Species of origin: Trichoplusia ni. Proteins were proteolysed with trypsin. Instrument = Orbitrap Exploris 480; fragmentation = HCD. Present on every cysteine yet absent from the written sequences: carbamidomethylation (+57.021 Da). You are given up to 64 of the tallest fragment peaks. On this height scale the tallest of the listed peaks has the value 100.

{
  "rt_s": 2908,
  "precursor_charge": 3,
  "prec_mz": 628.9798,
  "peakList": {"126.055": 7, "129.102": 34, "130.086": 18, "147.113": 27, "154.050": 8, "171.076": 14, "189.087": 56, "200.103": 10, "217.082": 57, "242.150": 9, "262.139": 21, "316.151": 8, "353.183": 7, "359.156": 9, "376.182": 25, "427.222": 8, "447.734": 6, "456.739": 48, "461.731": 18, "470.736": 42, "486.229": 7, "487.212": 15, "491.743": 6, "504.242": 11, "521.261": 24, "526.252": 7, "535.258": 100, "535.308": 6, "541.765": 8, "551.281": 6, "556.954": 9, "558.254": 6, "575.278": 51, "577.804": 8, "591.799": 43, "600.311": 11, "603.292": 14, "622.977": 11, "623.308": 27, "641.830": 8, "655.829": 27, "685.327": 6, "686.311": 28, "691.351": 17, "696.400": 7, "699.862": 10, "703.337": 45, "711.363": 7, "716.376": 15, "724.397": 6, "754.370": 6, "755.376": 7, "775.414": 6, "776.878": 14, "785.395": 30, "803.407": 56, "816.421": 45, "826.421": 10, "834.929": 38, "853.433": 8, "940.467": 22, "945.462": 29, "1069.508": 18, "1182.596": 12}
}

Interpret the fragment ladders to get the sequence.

Precursor neutral mass is 1883.918 Da (m/z 628.9798, charge state 3+).

y ladder as read from the C-terminus, with water plus a proton (19.018) as the base:
y1 147.113: +128.095 = K
y2 262.139: +115.026 = D
y3 376.182: +114.043 = N
y4 504.242: +128.060 = Q
y5 575.278: +71.036 = A
y6 703.337: +128.059 = Q
y7 816.421: +113.084 = L/I
y8 945.462: +129.041 = E
From the last y ion to the intact peptide (MH+): 939.46 = residues not identified by this step

Take a proton (1.007) as the start and read the b series from the N-terminus:
b2 217.082: +216.075 = maybe D + T, or E + S; order not shown
b3 316.151: +99.069 = V
b5 603.292: +287.141 = maybe M + R, or T + W; order not shown
b6 716.376: +113.084 = L/I
b7 803.407: +87.031 = S
b8 940.467: +137.060 = H
b9 1069.508: +129.041 = E
b10 1182.596: +113.088 = L/I

Putting the steps together: {216.075}V{287.141}LSHELQAQNDK. This is not a full sequence. I and L are not distinguished.

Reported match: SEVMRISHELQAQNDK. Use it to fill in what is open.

- SE: calculated 216.075, observed 216.075
- MR: calculated 287.142, observed 287.141
Calculated mass 1883.916 Da; observed 1883.918 Da.

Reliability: 99%
What each peak is: 129.102 is y(1)-H2O+; 130.086 is y(1)-NH3+; 147.113 is y(1)+; 189.087 is a(2)+; 200.103 is int. QA; 217.082 is b(2)+; 242.150 is int. LQ; 262.139 is y(2)+; 316.151 is b(3)+; 359.156 is y(3)-NH3+; 376.182 is y(3)+; 461.731 is b(8)-H2O++; 470.736 is b(8)++; 486.229 is y(4)-H2O+; 487.212 is y(4)-NH3+; 504.242 is y(4)+; 526.252 is b(9)-H2O++; 535.258 is b(9)++; 541.765 is y(9)++; 556.954 is y(14)+++; 558.254 is y(5)-NH3+; 575.278 is y(5)+; 591.799 is b(10)++; 603.292 is b(5)+; 622.977 is parent-H2O+++; 623.308 is parent-NH3+++; 655.829 is b(11)++; 685.327 is y(6)-H2O+; 686.311 is y(6)-NH3+; 691.351 is b(12)++; 703.337 is y(6)+; 711.363 is y(12)-NH3++; 716.376 is b(6)+; 755.376 is b(13)++; 775.414 is a(7)+; 776.878 is y(13)-NH3++; 785.395 is y(13)++; 803.407 is b(7)+; 816.421 is y(7)+; 826.421 is y(14)-NH3++; 834.929 is y(14)++; 940.467 is b(8)+; 945.462 is y(8)+; 1069.508 is b(9)+; 1182.596 is b(10)+